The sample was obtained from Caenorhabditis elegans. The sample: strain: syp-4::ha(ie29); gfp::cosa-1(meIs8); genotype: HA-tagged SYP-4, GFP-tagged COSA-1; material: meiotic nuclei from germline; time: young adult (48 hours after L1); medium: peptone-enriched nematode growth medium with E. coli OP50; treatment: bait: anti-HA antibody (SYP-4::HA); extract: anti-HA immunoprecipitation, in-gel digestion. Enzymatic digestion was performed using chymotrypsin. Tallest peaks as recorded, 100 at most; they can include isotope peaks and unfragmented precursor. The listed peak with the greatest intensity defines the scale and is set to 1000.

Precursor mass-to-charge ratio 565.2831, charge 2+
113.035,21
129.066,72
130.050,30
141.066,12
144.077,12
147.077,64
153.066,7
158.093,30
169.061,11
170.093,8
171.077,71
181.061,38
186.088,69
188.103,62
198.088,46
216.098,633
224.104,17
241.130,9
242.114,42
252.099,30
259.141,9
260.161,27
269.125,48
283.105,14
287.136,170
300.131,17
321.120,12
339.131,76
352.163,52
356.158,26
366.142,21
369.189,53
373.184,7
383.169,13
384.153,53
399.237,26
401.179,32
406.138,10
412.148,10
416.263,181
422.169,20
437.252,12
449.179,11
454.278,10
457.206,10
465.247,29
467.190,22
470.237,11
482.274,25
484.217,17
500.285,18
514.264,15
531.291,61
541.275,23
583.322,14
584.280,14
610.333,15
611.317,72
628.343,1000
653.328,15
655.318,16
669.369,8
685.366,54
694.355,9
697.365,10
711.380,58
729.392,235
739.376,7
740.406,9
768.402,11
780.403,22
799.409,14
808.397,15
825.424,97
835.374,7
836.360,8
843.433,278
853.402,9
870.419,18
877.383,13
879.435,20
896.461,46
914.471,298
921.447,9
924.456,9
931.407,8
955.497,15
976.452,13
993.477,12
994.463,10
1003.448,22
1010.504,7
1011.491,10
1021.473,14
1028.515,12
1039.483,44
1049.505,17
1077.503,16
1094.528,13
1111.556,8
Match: TNANTPDRLQ (high)
Modifications: none
Molecular formula: C45H76N16O18
Theoretical neutral mass: 1128.5523 Da
Explained intensity: 77%
Source protein: Chymotrypsinogen A (P00766)
Position in protein: 147-156
Precursor neutral mass: 1128.552 Da
Termini: one end was not made by the enzyme
Ions assigned: y1-H2O+ = 129.066, y1-NH3+ = 130.050, y1+ = 147.077, internal NA-CO = 158.093, internal NA = 186.088, a2+ = 188.103, b2-H2O+ = 198.088, b2+ = 216.098, a3+ = 259.141, y2+ = 260.161, b3-H2O+ = 269.125, b3+ = 287.136, internal NAN = 300.131, internal PDR = 369.189, a4+ = 373.184, b4-H2O+ = 383.169, b4-NH3+ = 384.153, y3-NH3+ = 399.237, b4+ = 401.179, y3+ = 416.263, internal TPDR = 470.237, internal PDRL = 482.274, b5-H2O+ = 484.217, y4-NH3+ = 514.264, y4+ = 531.291, y5-H2O+ = 610.333, y5-NH3+ = 611.317, y5+ = 628.343, y6-H2O+ = 711.380, y6+ = 729.392, y7-H2O+ = 825.424, y7+ = 843.433, y8-H2O+ = 896.461, y8+ = 914.471, y9-H2O+ = 1010.504, y9-NH3+ = 1011.491, y9+ = 1028.515